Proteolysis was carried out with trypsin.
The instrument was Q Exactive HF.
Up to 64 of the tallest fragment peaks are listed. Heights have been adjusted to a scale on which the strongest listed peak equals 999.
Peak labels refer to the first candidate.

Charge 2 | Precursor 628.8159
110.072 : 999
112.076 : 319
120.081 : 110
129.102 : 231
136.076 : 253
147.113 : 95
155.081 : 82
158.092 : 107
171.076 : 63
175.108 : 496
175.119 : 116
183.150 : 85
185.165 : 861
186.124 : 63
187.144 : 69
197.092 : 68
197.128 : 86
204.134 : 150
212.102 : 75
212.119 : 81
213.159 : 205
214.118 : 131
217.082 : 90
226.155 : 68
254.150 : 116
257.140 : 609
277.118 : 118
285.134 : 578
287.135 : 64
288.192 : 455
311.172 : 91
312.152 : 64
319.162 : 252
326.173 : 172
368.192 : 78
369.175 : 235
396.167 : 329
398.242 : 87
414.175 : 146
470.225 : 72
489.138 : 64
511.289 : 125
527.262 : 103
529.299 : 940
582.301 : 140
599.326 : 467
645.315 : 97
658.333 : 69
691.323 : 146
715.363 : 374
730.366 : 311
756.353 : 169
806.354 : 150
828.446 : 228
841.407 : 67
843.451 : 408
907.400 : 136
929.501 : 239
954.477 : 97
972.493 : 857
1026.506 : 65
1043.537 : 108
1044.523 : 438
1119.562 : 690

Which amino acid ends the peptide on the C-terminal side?
Arginine, symbol R.

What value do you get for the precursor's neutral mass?
1255.617 Da, calculated as (m/z − 1.00728) × 2.

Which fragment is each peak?
175.119 = y1 +R, 599.326 = y6, 730.366 = y7 +M, 843.451 = y8 +I, 972.493 = y9 +E, 1119.562 = y10 +F, 285.134 = b2 +HF, 414.175 = b3 +E, 527.262 = b4 +I, 158.092 = y1-NH3, 582.301 = y6-NH3, 954.477 = y9-H2O, 396.167 = b3-H2O, 369.175 = b6-H2O(2+), 257.140 = a2, 186.124 = internal-NV-CO, 212.102 = internal-PN, 214.118 = internal-NV, 277.118 = internal-FE, 311.172 = internal-PNV, 368.192 = internal-PNVG, 110.072 = imm H, 120.081 = imm F

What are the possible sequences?
HFEIMPNVGGR
Chance of being right: 99%